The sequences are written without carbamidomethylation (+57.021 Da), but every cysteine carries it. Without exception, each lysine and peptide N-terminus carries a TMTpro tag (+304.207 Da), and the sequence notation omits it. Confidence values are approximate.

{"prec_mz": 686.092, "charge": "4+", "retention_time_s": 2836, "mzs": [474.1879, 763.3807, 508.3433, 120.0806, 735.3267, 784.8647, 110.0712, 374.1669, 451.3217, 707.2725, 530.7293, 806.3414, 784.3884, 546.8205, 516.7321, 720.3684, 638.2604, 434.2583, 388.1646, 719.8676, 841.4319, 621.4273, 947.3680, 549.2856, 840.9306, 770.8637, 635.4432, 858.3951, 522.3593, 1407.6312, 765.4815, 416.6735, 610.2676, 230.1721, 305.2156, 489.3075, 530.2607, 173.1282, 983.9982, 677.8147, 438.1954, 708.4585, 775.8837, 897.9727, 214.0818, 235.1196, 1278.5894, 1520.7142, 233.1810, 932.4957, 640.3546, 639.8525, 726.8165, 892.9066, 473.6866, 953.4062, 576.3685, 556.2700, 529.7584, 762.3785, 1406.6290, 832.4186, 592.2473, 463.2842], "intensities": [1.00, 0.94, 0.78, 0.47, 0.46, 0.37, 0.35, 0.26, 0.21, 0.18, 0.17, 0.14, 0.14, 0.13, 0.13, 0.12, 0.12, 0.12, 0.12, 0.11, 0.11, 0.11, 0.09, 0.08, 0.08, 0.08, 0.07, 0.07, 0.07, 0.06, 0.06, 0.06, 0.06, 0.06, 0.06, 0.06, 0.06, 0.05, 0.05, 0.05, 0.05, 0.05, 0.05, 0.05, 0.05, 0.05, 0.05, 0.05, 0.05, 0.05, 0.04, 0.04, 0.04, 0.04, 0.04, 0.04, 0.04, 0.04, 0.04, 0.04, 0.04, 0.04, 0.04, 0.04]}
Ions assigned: 451.3217: y1 | 508.3433: y2 | 621.4273: y3 | 708.4585: y4 | 765.4815: y5 | 434.2583: b1 | 549.2856: b2 | 763.3807: b4 | 556.2700: b7 2+ | 677.8147: b10 2+ | 735.3267: b11 2+ | 784.8647: b12 2+ | 858.3951: b13 2+ | 726.8165: b11-NH3 2+ | 892.9066: b14-H2O 2+ | 235.1196: internal PH | 592.2473: internal PHNGAD | 110.0712: H immonium | 120.0806: F immonium | 305.2156: intact tag
Proposed peptide: EDVDPHNGADDVFSSSGSLGK 99%
Mods: only the fixed ones | Bonds covered: 13 of 20 | Source protein: MRG/MORF4L-binding protein (MRGBP, Q9NV56) | Observed mass: 2740.339 Da

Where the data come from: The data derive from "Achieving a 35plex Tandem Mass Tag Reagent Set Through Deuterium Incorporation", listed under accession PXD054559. The sample derives from Homo sapiens. Sample details: material: cells. Protease used: trypsin. Method used for fragmentation: HCD.